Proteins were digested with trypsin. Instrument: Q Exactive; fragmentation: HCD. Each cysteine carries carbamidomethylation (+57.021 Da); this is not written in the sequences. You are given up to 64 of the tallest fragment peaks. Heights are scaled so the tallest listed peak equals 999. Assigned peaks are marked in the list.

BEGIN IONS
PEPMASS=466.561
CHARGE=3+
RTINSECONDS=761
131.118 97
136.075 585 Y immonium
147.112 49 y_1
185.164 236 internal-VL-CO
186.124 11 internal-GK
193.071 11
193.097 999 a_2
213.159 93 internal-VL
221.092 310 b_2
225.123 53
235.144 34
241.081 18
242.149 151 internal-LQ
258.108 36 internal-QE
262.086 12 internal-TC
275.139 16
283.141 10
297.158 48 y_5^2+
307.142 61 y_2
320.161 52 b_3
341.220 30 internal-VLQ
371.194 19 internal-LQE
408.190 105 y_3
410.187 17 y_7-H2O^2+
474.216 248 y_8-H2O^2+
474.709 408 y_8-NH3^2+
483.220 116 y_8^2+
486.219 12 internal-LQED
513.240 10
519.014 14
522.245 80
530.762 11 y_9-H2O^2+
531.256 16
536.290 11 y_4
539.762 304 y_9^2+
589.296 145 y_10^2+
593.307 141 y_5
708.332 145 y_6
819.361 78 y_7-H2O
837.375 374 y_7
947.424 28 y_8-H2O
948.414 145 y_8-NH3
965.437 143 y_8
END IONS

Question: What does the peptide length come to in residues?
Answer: 12 residues in total.

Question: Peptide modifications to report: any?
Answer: None.

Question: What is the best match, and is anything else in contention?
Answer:
* GYVLQEDGKTCK (almost certain)

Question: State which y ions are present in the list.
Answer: y1, y2, y3, y4, y5, y6, y7, y8, y9 and y10.

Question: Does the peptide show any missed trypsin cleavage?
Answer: 1 found, after K9.

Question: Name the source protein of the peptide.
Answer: Fibrillin-2 (FBN2, P35556), residues 2520 to 2531.